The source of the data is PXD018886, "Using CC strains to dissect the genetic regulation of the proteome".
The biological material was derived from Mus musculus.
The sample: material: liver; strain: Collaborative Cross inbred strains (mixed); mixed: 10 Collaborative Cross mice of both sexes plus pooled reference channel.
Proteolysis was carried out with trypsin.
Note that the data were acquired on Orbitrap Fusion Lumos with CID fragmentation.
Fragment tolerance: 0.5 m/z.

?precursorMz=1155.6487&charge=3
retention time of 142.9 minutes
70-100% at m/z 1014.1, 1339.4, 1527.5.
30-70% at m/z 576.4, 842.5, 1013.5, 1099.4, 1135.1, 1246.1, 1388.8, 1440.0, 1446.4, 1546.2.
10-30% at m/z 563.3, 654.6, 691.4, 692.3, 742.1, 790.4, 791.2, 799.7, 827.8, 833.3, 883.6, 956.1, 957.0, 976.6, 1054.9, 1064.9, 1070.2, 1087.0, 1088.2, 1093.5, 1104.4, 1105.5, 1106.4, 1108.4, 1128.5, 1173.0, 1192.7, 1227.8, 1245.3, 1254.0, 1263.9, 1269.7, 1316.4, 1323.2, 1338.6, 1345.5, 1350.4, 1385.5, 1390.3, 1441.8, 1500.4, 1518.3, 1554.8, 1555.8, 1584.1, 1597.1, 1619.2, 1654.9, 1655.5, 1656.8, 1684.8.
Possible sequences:
1) [TMT6plex]-AIPQEK[TMT6plex]PIFLSVEDTSFQWVDSLK[TMT6plex]: 90%
PTMs: a TMT 6/10/11-plex tag on the N-terminus, a TMT 6/10/11-plex tag on K6 and a TMT 6/10/11-plex tag on K24 | Formula: C153[13C]12H257N32[15N]3O45 | Calculated monoisotopic mass: 3463.9211 Da | Cleavages seen: 10 of 23 | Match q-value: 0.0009 | Taxon: Mus musculus | Neutral mass: 3463.924 Da
Identified fragments:
- y3, 576.4
- y10, 1440.0
- y12²⁺, 842.5
- b14²⁺, 1013.5
- b6²⁺, 563.3
- y5, 790.4
- y6, 976.6
- b13²⁺, 956.1
- b18²⁺, 1245.3
- y4, 691.4
- y9 or b19²⁺, 1338.6
- y7, 1104.4
- y11, 1554.8
- y11 iso1, 1555.8
- b9²⁺, 742.1